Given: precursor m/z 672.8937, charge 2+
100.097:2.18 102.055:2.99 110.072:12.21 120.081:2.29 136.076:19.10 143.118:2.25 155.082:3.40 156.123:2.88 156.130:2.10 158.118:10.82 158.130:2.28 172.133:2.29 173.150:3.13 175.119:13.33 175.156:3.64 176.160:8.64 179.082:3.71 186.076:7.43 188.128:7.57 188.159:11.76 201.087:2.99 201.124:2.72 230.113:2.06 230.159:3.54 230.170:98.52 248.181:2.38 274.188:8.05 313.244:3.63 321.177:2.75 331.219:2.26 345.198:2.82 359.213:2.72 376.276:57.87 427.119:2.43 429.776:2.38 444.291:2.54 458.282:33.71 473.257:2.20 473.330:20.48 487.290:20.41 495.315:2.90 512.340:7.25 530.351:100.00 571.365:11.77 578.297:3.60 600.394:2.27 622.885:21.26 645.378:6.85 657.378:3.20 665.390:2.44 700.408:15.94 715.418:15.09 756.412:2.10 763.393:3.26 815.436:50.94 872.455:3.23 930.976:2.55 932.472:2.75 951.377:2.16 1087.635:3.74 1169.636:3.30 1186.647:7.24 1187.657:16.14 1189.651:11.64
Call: [TMT6plex]-K[Succinyl]LEDGPK[TMT6plex]
Assignment confidence: 90%
Next best: -
Modified residues: a TMT 6/10/11-plex tag on the N-terminus, succinylation on K1 and a TMT 6/10/11-plex tag on K7; Precursor mass error: +1.9 ppm; Intensity explained: 59%; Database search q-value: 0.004; From protein: Elongation factor 1-alpha 1 (Eef1a1, P10126); Taxon: Mus musculus
Marked peaks: 376.276 [y(1)], 473.330 [y(2)], 530.351 [y(3)], 645.378 [y(4)], 458.282 [b(1)], 571.365 [b(2)], 700.408 [b(3)], 815.436 [b(4)], 872.455 [b(5)], 512.340 [y(3)-H2O], 756.412 [y(5)-H2O], 155.082 [internal-GP], 102.055 [immonium E], 230.170 [whole tag]

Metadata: The sample was obtained from Mus musculus. Enzyme used for proteolysis: trypsin. Acquisition: HCD on Q Exactive.